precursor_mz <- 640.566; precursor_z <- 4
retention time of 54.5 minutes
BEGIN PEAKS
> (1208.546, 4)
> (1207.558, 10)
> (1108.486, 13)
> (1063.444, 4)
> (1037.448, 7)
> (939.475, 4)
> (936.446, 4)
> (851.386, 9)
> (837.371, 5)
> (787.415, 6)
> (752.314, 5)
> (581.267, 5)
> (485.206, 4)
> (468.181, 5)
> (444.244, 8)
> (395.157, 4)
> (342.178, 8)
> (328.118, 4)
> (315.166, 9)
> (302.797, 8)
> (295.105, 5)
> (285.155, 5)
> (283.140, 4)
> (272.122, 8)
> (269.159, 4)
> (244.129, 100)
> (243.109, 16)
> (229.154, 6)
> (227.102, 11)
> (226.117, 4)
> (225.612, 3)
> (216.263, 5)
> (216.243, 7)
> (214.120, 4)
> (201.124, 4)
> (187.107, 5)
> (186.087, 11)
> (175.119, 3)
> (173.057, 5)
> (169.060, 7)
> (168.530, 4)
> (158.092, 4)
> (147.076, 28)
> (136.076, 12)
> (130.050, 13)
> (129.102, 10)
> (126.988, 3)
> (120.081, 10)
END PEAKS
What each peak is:
* 147.076 = y1 +Q
* 244.129 = y2 +P
* 315.166 = y3 +A
* 173.057 = b2 +DG
* 272.122 = b3 +V
* 752.314 = b7
* 851.386 = b8 +V
* 1037.448 = b10 +AD
* 1108.486 = b11 +A
* 1207.558 = b12 +V
* 130.050 = y1-NH3
* 226.117 = y2-H2O
* 227.102 = y2-NH3
* 158.092 = internal-NA-CO
* 186.087 = internal-NA
* 214.120 = internal-VN
* 243.109 = internal-NQ
* 285.155 = internal-AVN
* 342.178 = internal-NQV
Putative IDs:
1. DGVDVEHVADAVNAGVLGNANQVAPQ (0.90)
Molecular formula: C107H171N33O40
Calculated monoisotopic mass: 2558.2361 Da
Share of listed intensity explained: 63%
Observed mass: 2558.235 Da
Cleavage: one end was not made by the enzyme

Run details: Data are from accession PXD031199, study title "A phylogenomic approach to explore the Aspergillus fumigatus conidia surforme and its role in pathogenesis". Recorded for this sample: material: conidial surface peptides (trypsin shaving); medium: potato dextrose agar. The protease here was trypsin. Measurements were performed with Q Exactive HF as the instrument.